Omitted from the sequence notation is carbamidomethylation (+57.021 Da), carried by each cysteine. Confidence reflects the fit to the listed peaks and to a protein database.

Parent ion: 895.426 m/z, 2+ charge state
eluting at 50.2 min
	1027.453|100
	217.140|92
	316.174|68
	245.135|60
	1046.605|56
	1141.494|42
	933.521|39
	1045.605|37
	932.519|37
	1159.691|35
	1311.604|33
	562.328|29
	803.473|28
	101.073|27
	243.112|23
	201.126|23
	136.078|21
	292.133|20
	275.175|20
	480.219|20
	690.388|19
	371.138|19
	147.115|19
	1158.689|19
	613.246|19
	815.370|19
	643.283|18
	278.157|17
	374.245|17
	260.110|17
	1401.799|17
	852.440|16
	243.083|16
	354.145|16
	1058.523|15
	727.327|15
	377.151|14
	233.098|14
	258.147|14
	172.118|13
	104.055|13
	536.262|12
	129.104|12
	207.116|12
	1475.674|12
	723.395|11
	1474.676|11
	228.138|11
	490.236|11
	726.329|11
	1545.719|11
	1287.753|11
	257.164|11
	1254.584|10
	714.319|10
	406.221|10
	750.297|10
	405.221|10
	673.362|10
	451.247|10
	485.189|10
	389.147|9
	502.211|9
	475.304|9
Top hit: MIAYGLNPDTAYSDMK - very strong, 99%
Elemental formula: C78H120N18O26S2 | Calculated monoisotopic mass: 1788.8063 Da | Matched intensity: 46% | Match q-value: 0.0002 | Precursor neutral mass: 1788.837 Da
Annotation:
m/z 1027.453: y9
m/z 217.140: a2
m/z 316.174: b3
m/z 245.135: b2
m/z 1141.494: y10
m/z 1311.604: y12
m/z 136.078: imm(Y)
m/z 292.133: int. AYG
m/z 480.219: y4
m/z 147.115: y1
m/z 815.370: y7
m/z 643.283: y5
m/z 278.157: y2
m/z 104.055: imm(M)
m/z 536.262: b5
m/z 129.104: y1-H2O
m/z 1475.674: y13 13C
m/z 1474.676: y13
m/z 228.138: int. LN
m/z 1545.719: y14
m/z 1254.584: y11
m/z 714.319: y6
m/z 405.221: int. IAYG
Likely interfering peptide: EMQNQLLELQSTVQK, 2+, precursor 894.97. Ions: y2 275.175, y3 374.245, y5 562.328, y6 690.388, y7 803.473, y8 932.519, y9 1045.605, y10 1158.689

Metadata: Recorded for this sample: material: bacterial cells; medium: meat simulation medium; time: exponential growth phase. Digested with trypsin. Acquisition details: instrument Q Exactive HF-X, fragmentation HCD.